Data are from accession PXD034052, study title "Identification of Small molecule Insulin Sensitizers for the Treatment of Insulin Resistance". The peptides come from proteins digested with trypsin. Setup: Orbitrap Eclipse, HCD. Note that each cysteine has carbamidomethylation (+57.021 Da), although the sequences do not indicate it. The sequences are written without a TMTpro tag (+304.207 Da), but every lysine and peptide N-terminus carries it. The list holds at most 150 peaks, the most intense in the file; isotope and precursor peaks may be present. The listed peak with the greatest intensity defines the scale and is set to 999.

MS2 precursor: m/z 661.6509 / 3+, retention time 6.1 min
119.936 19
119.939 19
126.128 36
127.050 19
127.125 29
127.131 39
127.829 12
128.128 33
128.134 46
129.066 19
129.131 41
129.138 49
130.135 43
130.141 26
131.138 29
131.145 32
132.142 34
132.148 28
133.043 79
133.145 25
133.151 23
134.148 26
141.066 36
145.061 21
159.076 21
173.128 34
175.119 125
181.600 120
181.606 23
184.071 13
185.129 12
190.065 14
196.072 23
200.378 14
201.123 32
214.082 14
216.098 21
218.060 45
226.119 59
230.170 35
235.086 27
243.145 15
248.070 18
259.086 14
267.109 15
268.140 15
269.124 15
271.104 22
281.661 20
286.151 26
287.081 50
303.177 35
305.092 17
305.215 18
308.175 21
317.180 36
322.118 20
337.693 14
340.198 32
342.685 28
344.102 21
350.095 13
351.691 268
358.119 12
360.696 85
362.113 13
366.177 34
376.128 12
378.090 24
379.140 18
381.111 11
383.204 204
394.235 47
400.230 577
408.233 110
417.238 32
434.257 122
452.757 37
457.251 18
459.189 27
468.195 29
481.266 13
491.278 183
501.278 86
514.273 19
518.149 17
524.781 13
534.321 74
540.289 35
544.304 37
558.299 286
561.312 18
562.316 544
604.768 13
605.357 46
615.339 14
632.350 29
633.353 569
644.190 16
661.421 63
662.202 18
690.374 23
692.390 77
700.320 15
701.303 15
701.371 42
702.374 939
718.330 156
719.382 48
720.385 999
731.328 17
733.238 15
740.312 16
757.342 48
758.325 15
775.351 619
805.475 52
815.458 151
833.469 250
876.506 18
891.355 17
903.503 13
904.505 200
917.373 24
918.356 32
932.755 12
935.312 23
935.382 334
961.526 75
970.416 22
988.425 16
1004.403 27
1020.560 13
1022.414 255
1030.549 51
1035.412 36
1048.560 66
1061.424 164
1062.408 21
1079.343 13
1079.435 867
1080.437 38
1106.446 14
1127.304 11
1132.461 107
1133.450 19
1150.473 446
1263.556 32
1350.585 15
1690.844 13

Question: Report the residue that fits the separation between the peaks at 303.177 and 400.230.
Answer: The gap amounts to 97.053; the matching residue is proline (P) at residue mass 97.053.

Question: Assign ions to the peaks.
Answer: y1 at 175.119, y2 at 303.177, y3 at 400.230, y4 at 501.278, y5 at 558.299, y6 at 718.330, y7 at 775.351, y8 at 935.382, y8^2+ at 468.195, y9 at 1022.414, y10 at 1079.435, y11 at 1150.473, y12 at 1263.556, y13 at 1350.585, b1 at 434.257, b2 at 491.278, b3 at 562.316, b4 at 633.353, b5 at 720.385, b6 at 833.469, b7 at 904.505, b8 at 961.526, b9 at 1048.560, y2-NH3 at 286.151, y3-NH3 at 383.204, y5-H2O at 540.289, y6-H2O at 700.320, y6-NH3 at 701.303, y7-H2O at 757.342, y7-NH3 at 758.325, y8-H2O at 917.373, y8-NH3 at 918.356, y8-H2O^2+ at 459.189, y9-H2O at 1004.403, y10-H2O at 1061.424, y10-NH3 at 1062.408, y11-H2O at 1132.461, y11-NH3 at 1133.450, b3-H2O at 544.304, b4-H2O at 615.339, b5-H2O at 702.374, b6-H2O at 815.458, b9-H2O at 1030.549, a3 at 534.321, a4 at 605.357, a5 at 692.390, a6 at 805.475, a7 at 876.506, a9 at 1020.560, internal GS-H2O at 127.050, internal GA at 129.066, internal AS-H2O at 141.066, internal GS at 145.061, internal AS at 159.076, internal SL-CO at 173.128, internal LA at 185.129, internal CG-CO at 190.065, internal SL at 201.123, internal AGS at 216.098, internal CG at 218.060, internal PQ at 226.119, internal SC at 248.070, internal GSC-H2O at 287.081, internal GSC at 305.092, internal GSCG at 362.113, internal AGSC at 376.128, internal CGC at 378.090, immonium C(cam) at 133.043, whole tag at 305.215, reporter at 126.128, reporter at 127.125, reporter at 127.131, reporter at 128.128, reporter at 128.134, reporter at 129.131, reporter at 129.138, reporter at 130.135, reporter at 130.141, reporter at 131.138, reporter at 131.145, reporter at 132.142, reporter at 132.148, reporter at 133.145, reporter at 133.151, reporter at 134.148, y10 isotope at 1080.437

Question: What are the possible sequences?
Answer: EGAASLAGSCGCGTPQR (99%)

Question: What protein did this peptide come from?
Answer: Formylglycine-generating enzyme (Sumf1, Q8R0F3), residues 39 to 55.

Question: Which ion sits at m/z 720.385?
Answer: m/z 720.385 is b5: the first 5 residues (EGAAS), charge 1+.

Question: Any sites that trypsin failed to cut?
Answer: Missed sites: 0.

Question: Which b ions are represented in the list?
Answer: b1, b2, b3, b4, b5, b6, b7, b8 and b9.